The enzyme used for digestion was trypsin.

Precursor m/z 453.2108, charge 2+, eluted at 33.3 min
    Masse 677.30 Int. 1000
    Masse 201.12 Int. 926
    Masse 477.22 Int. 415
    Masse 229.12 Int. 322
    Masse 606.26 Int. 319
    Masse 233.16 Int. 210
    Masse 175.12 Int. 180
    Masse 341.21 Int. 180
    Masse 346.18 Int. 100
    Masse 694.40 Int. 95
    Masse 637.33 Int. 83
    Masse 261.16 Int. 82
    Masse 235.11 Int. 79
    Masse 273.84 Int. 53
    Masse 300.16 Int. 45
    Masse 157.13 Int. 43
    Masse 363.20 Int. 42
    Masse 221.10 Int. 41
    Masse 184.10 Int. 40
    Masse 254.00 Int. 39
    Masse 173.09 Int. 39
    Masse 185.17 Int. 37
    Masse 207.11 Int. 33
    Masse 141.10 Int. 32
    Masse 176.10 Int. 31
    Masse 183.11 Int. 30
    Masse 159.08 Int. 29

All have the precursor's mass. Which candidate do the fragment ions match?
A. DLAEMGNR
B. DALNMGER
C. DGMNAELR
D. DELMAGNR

A (DLAEMGNR). Count the b and y ions that match: 7 for A, 3 for B, 1 for C and 2 for D.

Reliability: 99%
Matched peaks: 175.12 y1 | 346.18 y3 | 477.22 y4 | 606.26 y5 | 677.30 y6 | 229.12 b2 | 300.16 b3 | 201.12 a2